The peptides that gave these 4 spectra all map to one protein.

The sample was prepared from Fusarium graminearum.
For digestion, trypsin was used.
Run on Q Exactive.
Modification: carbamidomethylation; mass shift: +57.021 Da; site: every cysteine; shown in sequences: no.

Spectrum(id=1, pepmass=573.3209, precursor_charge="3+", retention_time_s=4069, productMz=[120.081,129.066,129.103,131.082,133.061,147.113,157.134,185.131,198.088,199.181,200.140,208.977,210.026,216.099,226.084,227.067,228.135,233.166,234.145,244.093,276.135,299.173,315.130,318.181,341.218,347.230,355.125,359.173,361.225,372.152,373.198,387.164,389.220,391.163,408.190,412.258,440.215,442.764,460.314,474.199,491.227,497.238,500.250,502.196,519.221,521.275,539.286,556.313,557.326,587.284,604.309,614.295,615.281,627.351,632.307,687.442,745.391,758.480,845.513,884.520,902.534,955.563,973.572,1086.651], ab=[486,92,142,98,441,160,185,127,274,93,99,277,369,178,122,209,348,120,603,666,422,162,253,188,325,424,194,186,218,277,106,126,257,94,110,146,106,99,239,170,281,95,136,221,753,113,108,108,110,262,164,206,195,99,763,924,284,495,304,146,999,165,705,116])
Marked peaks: y1 (147.113); y2 (234.145); y3 (347.230); y4 (460.314); y6 (687.442); y7 (758.480); y8 (845.513); y9 (902.534); y10 (973.572); y11 (1086.651); b2 (244.093); b3 (315.130); b4 (372.152); b5 (519.221); b6 (632.307); b7 (745.391); y1-H2O (129.103); y5-NH3 (557.326); y9-H2O (884.520); y9-H2O^2 (442.764); y10-H2O (955.563); b2-H2O (226.084); b2-NH3 (227.067); b4-NH3 (355.125); b5-NH3 (502.196); b6-H2O (614.295); b6-NH3 (615.281); a2 (216.099); a5 (491.227); a6 (604.309); internal-AG (129.066); internal-LA-CO (157.134); internal-LA (185.131); internal-LN-CO (200.140); internal-LN (228.135); internal-AGF (276.135); internal-ALN (299.173); internal-GFI (318.181); internal-LNL (341.218); internal-AGFI (389.220); internal-ALNL (412.258); F immonium (120.081)
Proposed sequence: DQAGFILAGSALNLLSK
Confidence: 0.99

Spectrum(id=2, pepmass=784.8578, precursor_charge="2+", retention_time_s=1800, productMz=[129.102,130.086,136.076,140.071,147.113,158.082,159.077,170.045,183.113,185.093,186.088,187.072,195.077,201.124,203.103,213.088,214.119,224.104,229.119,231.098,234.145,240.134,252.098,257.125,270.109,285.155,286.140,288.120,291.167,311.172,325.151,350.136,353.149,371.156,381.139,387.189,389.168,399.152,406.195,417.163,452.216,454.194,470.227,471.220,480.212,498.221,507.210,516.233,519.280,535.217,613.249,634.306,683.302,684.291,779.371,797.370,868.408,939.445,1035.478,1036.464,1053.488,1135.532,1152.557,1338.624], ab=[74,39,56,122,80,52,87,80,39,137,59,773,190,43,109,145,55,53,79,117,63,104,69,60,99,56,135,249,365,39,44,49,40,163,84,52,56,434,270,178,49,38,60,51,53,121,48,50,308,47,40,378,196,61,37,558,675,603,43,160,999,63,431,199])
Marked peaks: y1 (147.113); y2 (234.145); y3 (291.167); y4 (406.195); y5 (519.280); y6 (634.306); y7 (797.370); y8 (868.408); y9 (939.445); y9^2 (470.227); y10 (1053.488); y11 (1152.557); y13 (1338.624); b2 (231.098); b3 (288.120); b4 (417.163); b5 (516.233); y1-H2O (129.102); y1-NH3 (130.086); y4-NH3 (389.168); y10-H2O (1035.478); y10-NH3 (1036.464); y11-NH3 (1135.532); b2-H2O (213.088); b3-H2O (270.109); b4-H2O (399.152); b5-H2O (498.221); b6-NH3 (613.249); b7-H2O (683.302); b7-NH3 (684.291); a2 (203.103); internal-TG (159.077); internal-NA (186.088); internal-GE (187.072); internal-EV-CO (201.124); internal-VN (214.119); internal-EV (229.119); internal-NAA (257.125); internal-VNA (285.155); internal-GEV (286.140); internal-AYD (350.136); internal-TGEV (387.189); internal-YDLD (507.210); Y immonium (136.076)
Proposed sequence: ETGEVNAAYDLDGSK
Confidence: 0.99

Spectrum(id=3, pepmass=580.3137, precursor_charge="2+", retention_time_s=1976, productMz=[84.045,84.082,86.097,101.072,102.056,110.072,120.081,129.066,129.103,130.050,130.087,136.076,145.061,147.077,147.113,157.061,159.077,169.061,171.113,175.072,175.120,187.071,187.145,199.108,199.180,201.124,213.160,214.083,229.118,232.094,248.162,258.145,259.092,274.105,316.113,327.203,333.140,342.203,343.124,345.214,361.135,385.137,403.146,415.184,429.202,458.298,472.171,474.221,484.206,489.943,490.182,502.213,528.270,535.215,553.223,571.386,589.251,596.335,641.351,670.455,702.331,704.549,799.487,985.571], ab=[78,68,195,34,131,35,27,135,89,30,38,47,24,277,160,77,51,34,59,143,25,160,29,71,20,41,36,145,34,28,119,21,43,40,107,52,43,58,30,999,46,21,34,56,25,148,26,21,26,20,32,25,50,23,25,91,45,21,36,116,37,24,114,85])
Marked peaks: y1 (147.113); y2 (248.162); y3 (345.214); y4 (458.298); y5 (571.386); y6 (670.455); y7 (799.487); y9 (985.571); b2 (175.072); b3 (232.094); b4 (361.135); b5 (490.182); b6 (589.251); b7 (702.331); y1-H2O (129.103); y1-NH3 (130.087); y3-H2O (327.203); b2-H2O (157.061); b3-H2O (214.083); b4-H2O (343.124); b5-H2O (472.171); a2 (147.077); a4 (333.140); internal-SG (145.061); internal-GE-CO (159.077); internal-GE-H2O (169.061); internal-PT-CO (171.113); internal-GE (187.071); internal-PT (199.108); internal-EV-CO (201.124); internal-VL (213.160); internal-EV (229.118); internal-EE (259.092); internal-SGE (274.105); internal-GEE (316.113); internal-EVL (342.203); internal-SGEE (403.146); internal-GEEV (415.184); E-H2O immonium (84.045); K-NH3 immonium (84.082); L/I immonium (86.097); E immonium (102.056)
Proposed sequence: SSGEEVLIPTK
Confidence: 0.99

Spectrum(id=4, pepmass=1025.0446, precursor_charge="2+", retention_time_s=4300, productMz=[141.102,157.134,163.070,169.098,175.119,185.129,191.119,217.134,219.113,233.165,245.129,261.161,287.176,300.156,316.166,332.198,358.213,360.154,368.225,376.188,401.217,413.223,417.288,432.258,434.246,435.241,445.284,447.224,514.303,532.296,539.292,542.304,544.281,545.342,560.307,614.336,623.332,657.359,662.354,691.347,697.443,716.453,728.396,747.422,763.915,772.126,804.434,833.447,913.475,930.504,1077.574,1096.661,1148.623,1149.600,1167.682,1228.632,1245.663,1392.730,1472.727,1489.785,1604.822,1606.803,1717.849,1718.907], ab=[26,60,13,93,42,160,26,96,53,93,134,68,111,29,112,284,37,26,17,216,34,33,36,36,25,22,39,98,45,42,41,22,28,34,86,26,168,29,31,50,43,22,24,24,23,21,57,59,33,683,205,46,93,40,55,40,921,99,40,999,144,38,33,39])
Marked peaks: y1 (175.119); y4 (432.258); y5 (545.342); y8 (833.447); y9 (930.504); y10 (1077.574); y10^2 (539.292); y11 (1148.623); y12 (1245.663); y12^2 (623.332); y13 (1392.730); y14 (1489.785); y15 (1604.822); b2 (185.129); b3 (332.198); b4 (445.284); b5 (560.307); b6 (657.359); b7 (804.434); y7-H2O (728.396); y9-NH3 (913.475); y12-NH3 (1228.632); y12-H2O^2 (614.336); b5-H2O (542.304); a2 (157.134); a4 (417.288); internal-PA-CO (141.102); internal-PA (169.098); internal-AF-CO (191.119); internal-PF-CO (217.134); internal-AF (219.113); internal-FL-CO (233.165); internal-PF (245.129); internal-FL (261.161); internal-FPA (316.166); internal-DPF (360.154); internal-FLD (376.188); internal-PFPA (413.223); internal-AFLD (447.224)
Proposed sequence: LAFLDPFPAFPSSNLSGLR
Confidence: 0.99

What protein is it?
Nuclear pore complex protein Nup85 (FUG_LOCUS35099, A0A4E9DLM9, Gibberella zeae).